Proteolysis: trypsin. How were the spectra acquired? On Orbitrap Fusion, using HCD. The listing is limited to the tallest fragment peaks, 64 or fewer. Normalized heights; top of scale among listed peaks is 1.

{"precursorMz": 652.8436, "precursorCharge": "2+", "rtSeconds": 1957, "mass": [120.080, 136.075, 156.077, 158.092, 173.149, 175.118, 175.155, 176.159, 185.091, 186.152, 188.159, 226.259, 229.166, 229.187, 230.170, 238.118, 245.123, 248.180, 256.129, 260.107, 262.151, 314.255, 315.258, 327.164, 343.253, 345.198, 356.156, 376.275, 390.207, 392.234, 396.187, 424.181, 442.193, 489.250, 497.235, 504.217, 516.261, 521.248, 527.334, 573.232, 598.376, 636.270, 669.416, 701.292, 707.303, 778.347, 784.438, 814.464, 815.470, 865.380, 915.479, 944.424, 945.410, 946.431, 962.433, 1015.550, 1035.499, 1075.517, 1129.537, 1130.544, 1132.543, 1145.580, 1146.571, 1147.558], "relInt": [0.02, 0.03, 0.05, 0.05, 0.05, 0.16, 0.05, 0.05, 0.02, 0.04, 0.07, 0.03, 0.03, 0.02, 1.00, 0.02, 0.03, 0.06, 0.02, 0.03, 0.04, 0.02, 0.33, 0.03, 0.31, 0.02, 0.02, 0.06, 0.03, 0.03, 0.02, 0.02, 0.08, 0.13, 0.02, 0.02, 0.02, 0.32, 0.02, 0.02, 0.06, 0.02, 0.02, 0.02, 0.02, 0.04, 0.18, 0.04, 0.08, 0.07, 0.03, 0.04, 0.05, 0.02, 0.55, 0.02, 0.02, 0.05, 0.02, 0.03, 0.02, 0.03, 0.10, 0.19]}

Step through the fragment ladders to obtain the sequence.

The neutral mass is 1303.673 Da for the 2+ precursor at m/z 652.8436.

y ladder, starting at 19.018 for water plus a proton, read from the C-terminus:
y1 175.118: +156.100 = R
y2 262.151: +87.033 = S
y3 390.207: +128.056 = Q
y4 521.248: +131.041 = M
y5 636.270: +115.022 = D
y6 707.303: +71.033 = A
y7 778.347: +71.044 = A
y8 865.380: +87.033 = S
y9 962.433: +97.053 = P
From: last y ion; to: whole peptide (MH+); difference: 342.25 = L/I with the terminal +229.16

b fragments, read from the N-terminus, starting with one proton (1.007):
b1 343.253: +342.246 = L/I with the terminal +229.16
b3 527.334: +184.081 = a gap that may be P + S (this step gives no order)
b4 598.376: +71.042 = A
b5 669.416: +71.040 = A
b6 784.438: +115.022 = D
b7 915.479: +131.041 = M
Last b ion to MH+ minus water: 371.19 = a gap (residues unknown)

Peptide: [TMT6plex]-LPSAADMQSR | calculated mass: 1303.676 Da. These steps cannot tell L from I.

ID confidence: 99%
Ions assigned:
158.092  y1-NH3
175.118  y1
185.091  PS internal
230.170  intact tag
238.118  PSA-H2O internal
245.123  y2-NH3
256.129  PSA internal
260.107  MQ internal
262.151  y2
315.258  a1
327.164  PSAA internal
343.253  b1
390.207  y3
442.193  PSAAD internal
504.217  y4-NH3
521.248  y4
527.334  b3
573.232  PSAADM internal
598.376  b4
636.270  y5
669.416  b5
707.303  y6
778.347  y7
784.438  b6
865.380  y8
915.479  b7
944.424  y9-H2O
945.410  y9-NH3
962.433  y9